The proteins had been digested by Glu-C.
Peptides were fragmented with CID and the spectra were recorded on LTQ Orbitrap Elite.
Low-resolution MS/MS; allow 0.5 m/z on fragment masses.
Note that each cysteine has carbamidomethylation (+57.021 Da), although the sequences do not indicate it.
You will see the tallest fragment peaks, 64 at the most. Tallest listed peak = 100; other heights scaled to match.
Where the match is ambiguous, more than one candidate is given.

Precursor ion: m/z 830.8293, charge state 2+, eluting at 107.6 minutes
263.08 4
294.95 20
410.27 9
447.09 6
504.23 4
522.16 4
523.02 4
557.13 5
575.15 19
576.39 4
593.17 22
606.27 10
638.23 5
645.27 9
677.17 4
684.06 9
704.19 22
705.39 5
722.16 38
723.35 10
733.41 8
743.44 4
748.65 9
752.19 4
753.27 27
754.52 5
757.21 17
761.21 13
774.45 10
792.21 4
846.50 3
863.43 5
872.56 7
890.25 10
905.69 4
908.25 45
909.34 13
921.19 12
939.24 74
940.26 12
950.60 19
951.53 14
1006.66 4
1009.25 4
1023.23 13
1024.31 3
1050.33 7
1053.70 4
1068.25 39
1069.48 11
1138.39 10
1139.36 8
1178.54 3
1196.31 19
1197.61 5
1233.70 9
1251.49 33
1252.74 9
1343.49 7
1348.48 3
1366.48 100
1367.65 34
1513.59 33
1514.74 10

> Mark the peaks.
y2 +FE 294.95 | y3 +D 410.27 | y4 +L 523.02 | y5 +D 638.23 | y6 +D 753.27 | y8 +GE 939.24 | y9 +E 1068.25 | y11 +GA 1196.31 | y12 +F 1343.49 | b5 522.16 | b6 +A 593.17 | b7 +E 722.16 | b9 +GE 908.25 | b10 +D 1023.23 | b11 +D 1138.39 | b12 +L 1251.49 | b13 +D 1366.48 | b14 +F 1513.59 | y8-18 921.19 | y9-18 1050.33 | y11-18 1178.54 | b4-18 447.09 | b5-18 504.23 | b6-18 575.15 | b7-18 704.19 | b8-18 761.21 | b9-18 890.25 | b13-18 1348.48 | b7+i 723.35 | b9+i 909.34 | y8+i 940.26 | b10+i 1024.31 | b13+i 1367.65 | b14+i 1514.74

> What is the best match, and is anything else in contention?
TDTFGAEGEDDLDFE (99%)

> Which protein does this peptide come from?
Eukaryotic translation initiation factor 1A (tif11, P55877), residues 118 to 132.

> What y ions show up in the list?
y2, y3, y4, y5, y6, y8, y9, y11 and y12.

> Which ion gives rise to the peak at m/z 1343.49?
Identity of m/z 1343.49: y12 - the last 12 residues (FGAEGEDDLDFE), charge 1+.